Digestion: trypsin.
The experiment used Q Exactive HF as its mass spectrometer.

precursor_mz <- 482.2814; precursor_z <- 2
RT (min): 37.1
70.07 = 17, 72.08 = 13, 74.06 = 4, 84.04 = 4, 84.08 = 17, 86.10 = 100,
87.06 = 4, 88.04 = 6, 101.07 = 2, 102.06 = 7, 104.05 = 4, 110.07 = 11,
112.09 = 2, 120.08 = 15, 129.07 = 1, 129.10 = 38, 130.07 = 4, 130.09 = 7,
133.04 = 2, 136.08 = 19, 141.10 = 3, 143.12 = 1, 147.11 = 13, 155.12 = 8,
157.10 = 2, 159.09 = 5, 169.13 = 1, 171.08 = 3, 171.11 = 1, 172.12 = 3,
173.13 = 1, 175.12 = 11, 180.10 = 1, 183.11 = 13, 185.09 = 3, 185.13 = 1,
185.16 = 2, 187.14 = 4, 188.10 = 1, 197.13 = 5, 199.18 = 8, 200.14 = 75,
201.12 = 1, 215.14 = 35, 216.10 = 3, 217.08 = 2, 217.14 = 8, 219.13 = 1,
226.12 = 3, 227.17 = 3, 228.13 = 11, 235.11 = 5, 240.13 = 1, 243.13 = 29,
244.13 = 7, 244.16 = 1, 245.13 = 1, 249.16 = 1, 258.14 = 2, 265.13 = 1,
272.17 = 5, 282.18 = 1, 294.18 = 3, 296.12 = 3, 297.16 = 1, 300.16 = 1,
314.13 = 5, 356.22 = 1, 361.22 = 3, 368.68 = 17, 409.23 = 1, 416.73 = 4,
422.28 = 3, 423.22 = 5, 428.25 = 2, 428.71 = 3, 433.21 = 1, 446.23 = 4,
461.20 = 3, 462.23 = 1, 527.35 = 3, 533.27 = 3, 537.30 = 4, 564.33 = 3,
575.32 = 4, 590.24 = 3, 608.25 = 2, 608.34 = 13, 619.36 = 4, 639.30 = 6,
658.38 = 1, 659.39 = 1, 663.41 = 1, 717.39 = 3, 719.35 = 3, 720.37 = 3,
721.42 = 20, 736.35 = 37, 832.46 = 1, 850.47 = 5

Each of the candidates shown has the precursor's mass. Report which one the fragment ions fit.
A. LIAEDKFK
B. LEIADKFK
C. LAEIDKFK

LEIADKFK, option B. For the b and y ions, the match counts are 7 for A, 11 for B and 7 for C.

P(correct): 0.99
Peaks accounted for:
| m/z | ion |
|---|---|
| 147.11 | y1 |
| 294.18 | y2 |
| 422.28 | y3 |
| 537.30 | y4 |
| 608.34 | y5 |
| 721.42 | y6 |
| 361.22 | y6++ |
| 850.47 | y7 |
| 243.13 | b2 |
| 356.22 | b3 |
| 409.23 | b7++ |
| 129.10 | y1-H2O |
| 130.09 | y1-NH3 |
| 832.46 | y7-H2O |
| 416.73 | y7-H2O++ |
| 215.14 | a2 |
| 428.25 | internal IADK |
| 84.04 | immonium E-H2O |
| 84.08 | immonium K-NH3 |
| 86.10 | immonium L/I |
| 88.04 | immonium D |
| 102.06 | immonium E |
| 120.08 | immonium F |